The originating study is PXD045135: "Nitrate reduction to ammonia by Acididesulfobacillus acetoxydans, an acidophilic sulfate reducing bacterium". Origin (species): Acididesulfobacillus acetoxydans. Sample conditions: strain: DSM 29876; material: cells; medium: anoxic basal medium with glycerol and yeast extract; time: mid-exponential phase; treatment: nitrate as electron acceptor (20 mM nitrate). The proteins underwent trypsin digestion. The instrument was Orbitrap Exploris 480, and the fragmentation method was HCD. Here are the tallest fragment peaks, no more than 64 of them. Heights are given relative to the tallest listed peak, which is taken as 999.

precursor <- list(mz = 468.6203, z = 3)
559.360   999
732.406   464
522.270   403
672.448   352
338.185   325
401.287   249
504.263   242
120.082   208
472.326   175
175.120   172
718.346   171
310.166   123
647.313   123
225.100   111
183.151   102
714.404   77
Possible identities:
1. SHLPSPLISALLR (confidence 0.99)
Cleavages seen: 9 of 12 | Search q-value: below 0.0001 | Residues whose order the peaks leave open: S1-H2, P4-S5
Peak annotations:
559.360   999 <y5>
732.406   464 <b7>
522.270   403 <b5>
672.448   352 <y6>
338.185   325 <b3>
401.287   249 <y3>
504.263   242 <b5-H2O>
120.082   208 <unassigned>
472.326   175 <y4>
175.120   172 <y1>
718.346   171 <unassigned>
310.166   123 <b6²⁺>
647.313   123 <unassigned>
225.100   111 <b2>
183.151   102 <unassigned>
714.404   77 <b7-H2O>